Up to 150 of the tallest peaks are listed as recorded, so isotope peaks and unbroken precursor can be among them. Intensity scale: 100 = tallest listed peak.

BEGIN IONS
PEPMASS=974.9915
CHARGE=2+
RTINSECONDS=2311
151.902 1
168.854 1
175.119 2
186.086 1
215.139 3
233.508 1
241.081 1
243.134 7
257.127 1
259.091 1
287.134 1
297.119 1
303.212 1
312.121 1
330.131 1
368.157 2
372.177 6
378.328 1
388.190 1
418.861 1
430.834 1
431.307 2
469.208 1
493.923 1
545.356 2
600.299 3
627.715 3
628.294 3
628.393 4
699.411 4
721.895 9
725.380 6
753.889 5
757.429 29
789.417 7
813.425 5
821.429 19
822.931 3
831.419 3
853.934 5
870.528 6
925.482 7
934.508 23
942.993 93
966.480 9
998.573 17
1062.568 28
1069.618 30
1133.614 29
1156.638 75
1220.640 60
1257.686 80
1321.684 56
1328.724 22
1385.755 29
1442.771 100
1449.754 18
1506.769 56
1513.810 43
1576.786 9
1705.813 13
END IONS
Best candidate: LEEAGGATSAQIEM[+15.9949]NKKR
Conf.: 99%
Formula: C79H137N25O30S; Monoisotopic mass: 1947.9684 Da; Precursor error: +0.0 ppm; Intensity explained: 92%; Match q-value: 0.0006
Peaks accounted for:
175.119  y1
186.086  internal AGG
215.139  a2
243.134  b2
287.134  internal SAQ
303.212  y2
312.121  internal EEA-H2O
330.131  internal EEA
372.177  b3
431.307  y3
545.356  y4
600.299  a7
628.294  b7
628.393  y5-CH4SO
725.380  y13++
753.889  y14++
757.429  y6-CH4SO
789.417  y15++
821.429  y6
853.934  y16++
934.508  y7
942.993  precursor-CH4SO++
966.480  precursor-NH3++
998.573  y8-CH4SO
1062.568  y8
1069.618  y9-CH4SO
1133.614  y9
1156.638  y10-CH4SO
1220.640  y10
1257.686  y11-CH4SO
1321.684  y11
1328.724  y12-CH4SO
1385.755  y13-CH4SO
1442.771  y14-CH4SO
1449.754  y13
1506.769  y14
1513.810  y15-CH4SO

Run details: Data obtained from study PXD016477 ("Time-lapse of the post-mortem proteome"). The biological material was derived from Mus musculus. Recorded for this sample: strain: CBB6F1; material: mandible (dentary); genotype: wild type; treatment: post-mortem at 21 °C; time: 24 h post-mortem. Cleavage enzyme: trypsin. These spectra were measured on Q Exactive.